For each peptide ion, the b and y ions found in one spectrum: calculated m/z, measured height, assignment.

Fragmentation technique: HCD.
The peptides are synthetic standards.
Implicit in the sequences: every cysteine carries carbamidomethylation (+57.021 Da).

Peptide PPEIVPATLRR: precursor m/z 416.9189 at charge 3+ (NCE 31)
<peaks>
175.119 : 13 y1
195.113 : 2 b2
324.155 : 2 b3
357.224 : 25 y6²⁺
406.759 : 13 y7²⁺
437.239 : 4 b4
463.301 : 34 y8²⁺
527.822 : 44 y9²⁺
536.308 : 4 b5
545.352 : 1 y4
576.348 : 100 y10²⁺
616.389 : 2 y5
713.442 : 23 y6
812.510 : 3 y7
925.594 : 2 y8
</peaks>

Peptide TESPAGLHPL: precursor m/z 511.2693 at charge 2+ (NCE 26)
<peaks>
132.102 : 9 y1
229.155 : 15 y2
231.098 : 87 b2
318.130 : 32 b3
352.708 : 47 y7²⁺
366.214 : 9 y3
396.224 : 43 y8²⁺
445.722 : 5 b9²⁺
536.319 : 14 y5
607.356 : 16 y6
656.325 : 2 b7
704.409 : 79 y7
791.441 : 100 y8
793.384 : 4 b8
890.437 : 7 b9
920.484 : 4 y9
</peaks>

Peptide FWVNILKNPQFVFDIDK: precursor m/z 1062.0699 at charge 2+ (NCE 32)
<peaks>
147.113 : 12 y1
262.140 : 32 y2
334.155 : 100 b2
375.224 : 22 y3
433.223 : 22 b3
490.251 : 22 y4
547.266 : 30 b4
637.319 : 40 y5
660.350 : 38 b5
736.388 : 15 y6
773.434 : 15 b6
845.962 : 5 y14²⁺
883.456 : 15 y7
895.496 : 5 y15²⁺
989.017 : 5 b16²⁺
1015.572 : 18 b8
1108.567 : 62 y9
1222.610 : 50 y10
1350.705 : 30 y11
1463.789 : 22 y12
1690.916 : 2 y14
</peaks>

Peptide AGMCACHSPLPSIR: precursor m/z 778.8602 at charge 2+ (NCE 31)
<peaks>
175.119 : 59 y1
260.106 : 5 b3
288.203 : 4 y2
420.137 : 12 b4
453.761 : 4 y8²⁺
472.288 : 69 y4
491.174 : 14 b5
533.777 : 3 y9²⁺
569.295 : 5 y10²⁺
649.311 : 44 y11²⁺
651.205 : 6 b6
682.425 : 100 y6
743.342 : 15 y13²⁺
769.457 : 89 y7
788.264 : 32 b7
875.296 : 37 b8
906.516 : 59 y8
1066.546 : 36 y9
1085.432 : 34 b10
1137.583 : 25 y10
1269.517 : 13 b12
1297.614 : 15 y11
1382.601 : 17 b13
</peaks>

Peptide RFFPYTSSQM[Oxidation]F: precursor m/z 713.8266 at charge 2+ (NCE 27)
<peaks>
166.086 : 14 y1
304.177 : 11 b2
313.122 : 89 y2
356.184 : 2 b5²⁺
406.708 : 12 b6²⁺
450.224 : 2 b7²⁺
451.245 : 99 b3
493.740 : 4 b8²⁺
528.212 : 8 y4
548.298 : 7 b4
557.769 : 7 b9²⁺
615.244 : 8 y5
631.287 : 41 b10²⁺
711.361 : 52 b5
716.292 : 8 y6
812.409 : 69 b6
879.355 : 2 y7
899.441 : 43 b7
976.408 : 29 y8
986.473 : 37 b8
1114.532 : 100 b9
1123.476 : 4 y9
1261.567 : 9 b10
</peaks>

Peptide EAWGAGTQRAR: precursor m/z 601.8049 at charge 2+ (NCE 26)
<peaks>
175.119 : 24 y1
201.087 : 5 b2
246.156 : 6 y2
344.696 : 3 y6²⁺
380.215 : 3 y7²⁺
387.166 : 6 b3
408.725 : 8 y8²⁺
444.188 : 6 b4
501.765 : 38 y9²⁺
515.225 : 2 b5
537.284 : 100 y10²⁺
688.385 : 6 y6
759.422 : 3 y7
816.443 : 8 y8
957.454 : 3 b9
1028.491 : 17 b10
</peaks>

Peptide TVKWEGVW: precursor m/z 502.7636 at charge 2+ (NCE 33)
<peaks>
201.123 : 17 b2
205.097 : 100 y1
304.166 : 7 y2
515.298 : 5 b4
644.340 : 5 b5
676.309 : 3 y5
701.362 : 20 b6
800.430 : 24 b7
804.404 : 34 y6
903.472 : 3 y7
</peaks>

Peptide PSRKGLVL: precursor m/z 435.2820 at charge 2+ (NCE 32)
<peaks>
132.102 : 20 y1
185.092 : 3 b2
231.170 : 17 y2
263.658 : 3 b5²⁺
320.200 : 49 b6²⁺
341.193 : 7 b3
369.735 : 100 b7²⁺
469.288 : 7 b4
526.310 : 16 b5
529.371 : 2 y5
639.394 : 73 b6
685.472 : 5 y6
738.462 : 22 b7
772.504 : 26 y7
</peaks>

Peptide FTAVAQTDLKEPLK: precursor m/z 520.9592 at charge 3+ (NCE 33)
<peaks>
147.113 : 47 y1
249.123 : 70 b2
260.197 : 9 y2
307.697 : 2 y5²⁺
320.160 : 8 b3
357.250 : 67 y3
364.239 : 14 y6²⁺
419.229 : 3 b4
421.753 : 2 y7²⁺
472.277 : 15 y8²⁺
486.292 : 18 y4
490.266 : 1 b5
536.306 : 21 y9²⁺
571.824 : 100 y10²⁺
614.387 : 16 y5
621.359 : 46 y11²⁺
656.877 : 77 y12²⁺
707.401 : 31 y13²⁺
727.471 : 14 y6
842.498 : 19 y7
943.546 : 44 y8
1071.604 : 14 y9
1142.642 : 27 y10
1241.710 : 2 y11
</peaks>

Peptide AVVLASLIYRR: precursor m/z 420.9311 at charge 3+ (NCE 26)
<peaks>
171.113 : 19 b2
175.119 : 3 y1
270.181 : 4 b3
404.245 : 3 y6²⁺
439.764 : 29 y7²⁺
496.306 : 49 y8²⁺
545.840 : 100 y9²⁺
595.374 : 3 y10²⁺
</peaks>

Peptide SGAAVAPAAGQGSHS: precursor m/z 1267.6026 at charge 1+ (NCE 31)
<peaks>
243.109 : 7 y2
287.135 : 6 b4
330.141 : 3 y3
386.203 : 6 b5
387.162 : 7 y4
457.241 : 8 b6
515.221 : 5 y5
572.242 : 29 y6
643.279 : 20 y7
696.367 : 5 b9
714.317 : 5 y8
811.369 : 100 y9
882.406 : 35 y10
938.469 : 2 b12
981.475 : 7 y11
1052.512 : 6 y12
1162.560 : 8 b14
1180.571 : 3 y14
</peaks>

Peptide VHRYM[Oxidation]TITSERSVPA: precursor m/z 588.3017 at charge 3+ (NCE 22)
<peaks>
187.108 : 59 y2
237.135 : 3 b2
352.171 : 3 b5²⁺
402.695 : 8 b6²⁺
423.719 : 2 y8²⁺
459.237 : 27 b7²⁺
509.761 : 11 b8²⁺
553.277 : 1 b9²⁺
658.352 : 1 y6
695.848 : 1 b11²⁺
739.364 : 3 b12²⁺
745.384 : 8 y7
763.885 : 9 y13²⁺
788.899 : 100 b13²⁺
804.382 : 1 b6
832.415 : 2 y14²⁺
846.432 : 23 y8
917.466 : 2 b7
</peaks>

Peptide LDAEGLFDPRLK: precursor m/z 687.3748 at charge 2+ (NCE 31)
<peaks>
147.113 : 7 y1
229.118 : 21 b2
260.197 : 4 y2
300.155 : 14 b3
429.198 : 7 b4
473.279 : 5 y8²⁺
486.219 : 8 b5
513.351 : 100 y4
537.801 : 5 y9²⁺
573.319 : 16 y10²⁺
599.304 : 6 b6
628.378 : 7 y5
630.833 : 9 y11²⁺
746.372 : 3 b7
775.446 : 18 y6
861.399 : 5 b8
888.530 : 6 y7
945.552 : 25 y8
1074.594 : 9 y9
1145.631 : 7 y10
1260.658 : 3 y11
</peaks>